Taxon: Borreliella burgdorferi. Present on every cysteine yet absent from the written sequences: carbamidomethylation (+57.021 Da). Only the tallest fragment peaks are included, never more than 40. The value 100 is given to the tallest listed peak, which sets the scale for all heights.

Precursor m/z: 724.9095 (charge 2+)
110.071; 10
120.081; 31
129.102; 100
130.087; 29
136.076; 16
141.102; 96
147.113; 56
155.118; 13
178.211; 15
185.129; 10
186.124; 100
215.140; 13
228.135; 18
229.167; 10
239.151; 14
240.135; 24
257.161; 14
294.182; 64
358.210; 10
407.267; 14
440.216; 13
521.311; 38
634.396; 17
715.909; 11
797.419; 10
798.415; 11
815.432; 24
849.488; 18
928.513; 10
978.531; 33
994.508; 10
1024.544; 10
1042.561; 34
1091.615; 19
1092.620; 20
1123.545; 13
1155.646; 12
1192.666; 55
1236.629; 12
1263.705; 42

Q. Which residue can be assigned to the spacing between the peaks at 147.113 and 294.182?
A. Difference 147.069, in line with phenylalanine (F) (residue mass 147.068).

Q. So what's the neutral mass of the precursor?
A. 1447.804 Da, i.e. (m/z − 1.00728) × 2.

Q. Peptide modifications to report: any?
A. The answer is yes: acetylation on the N-terminus.

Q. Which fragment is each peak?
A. {"y_1": 147.113, "y_2": 294.182, "y_3": 407.267, "y_4": 521.311, "y_5": 634.396, "y_10": 1192.666, "b_7": 815.432, "b_8": 928.513, "b_9": 1042.561, "b_10": 1155.646, "y_1-18": 129.102, "y_1-17": 130.087, "b_7-18": 797.419, "b_9-18": 1024.544, "prec-18^2+": 715.909, "immonium F": 120.081}

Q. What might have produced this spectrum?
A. [Acetyl]-ITAICITLNLFK
Posterior probability: 90%
Also possible: none found

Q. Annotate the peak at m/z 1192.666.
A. The m/z 1192.666 peak is y_10, meaning the last 10 residues (AICITLNLFK), charge 1+.

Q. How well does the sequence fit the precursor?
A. Compared with the calculated m/z (724.9127), the error amounts to -4.4 ppm.